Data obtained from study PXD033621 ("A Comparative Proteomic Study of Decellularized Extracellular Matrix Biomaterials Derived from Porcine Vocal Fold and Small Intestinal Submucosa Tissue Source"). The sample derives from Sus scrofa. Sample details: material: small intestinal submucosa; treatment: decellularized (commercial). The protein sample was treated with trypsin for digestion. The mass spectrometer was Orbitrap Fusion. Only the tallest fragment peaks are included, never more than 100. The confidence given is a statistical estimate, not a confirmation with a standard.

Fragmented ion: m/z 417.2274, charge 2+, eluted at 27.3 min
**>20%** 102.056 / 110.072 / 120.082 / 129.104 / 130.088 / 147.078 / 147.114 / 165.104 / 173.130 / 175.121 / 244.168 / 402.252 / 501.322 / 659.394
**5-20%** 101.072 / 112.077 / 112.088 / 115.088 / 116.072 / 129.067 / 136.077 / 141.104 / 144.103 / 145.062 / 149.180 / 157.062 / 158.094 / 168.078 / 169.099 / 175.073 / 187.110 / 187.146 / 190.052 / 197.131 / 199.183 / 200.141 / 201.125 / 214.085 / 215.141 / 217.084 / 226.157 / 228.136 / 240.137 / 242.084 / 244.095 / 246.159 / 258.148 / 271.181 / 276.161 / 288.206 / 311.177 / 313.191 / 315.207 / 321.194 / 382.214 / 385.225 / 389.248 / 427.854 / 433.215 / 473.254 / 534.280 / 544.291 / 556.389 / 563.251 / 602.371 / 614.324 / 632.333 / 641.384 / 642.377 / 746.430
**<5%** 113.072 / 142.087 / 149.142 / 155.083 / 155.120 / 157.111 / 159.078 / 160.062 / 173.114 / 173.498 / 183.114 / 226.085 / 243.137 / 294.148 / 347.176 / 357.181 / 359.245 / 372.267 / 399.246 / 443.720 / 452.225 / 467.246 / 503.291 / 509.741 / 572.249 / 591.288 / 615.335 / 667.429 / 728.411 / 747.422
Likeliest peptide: SSGTVNIR - 99%
Molecular formula: C33H60N12O13; Explained intensity: 29%; Backbone bonds with an ion: 7 of 7; Measured neutral mass: 832.440 Da; Residues whose order the peaks leave open: none
Identified fragments: 112.088 (Imm-R-17), 147.078 (a2), 157.062 (b2-18), 157.111 (y1-18), 158.094 (y1-17), 175.073 (b2), 175.121 (y1), 214.085 (b3-18), 240.137 (int GTV-18), 258.148 (int GTV), 271.181 (y2-17), 288.206 (y2), 321.194 (y6-18^2), 385.225 (y3-17), 402.252 (y3), 501.322 (y4), 602.371 (y5), 641.384 (y6-18), 659.394 (y6), 728.411 (y7-18), 746.430 (y7)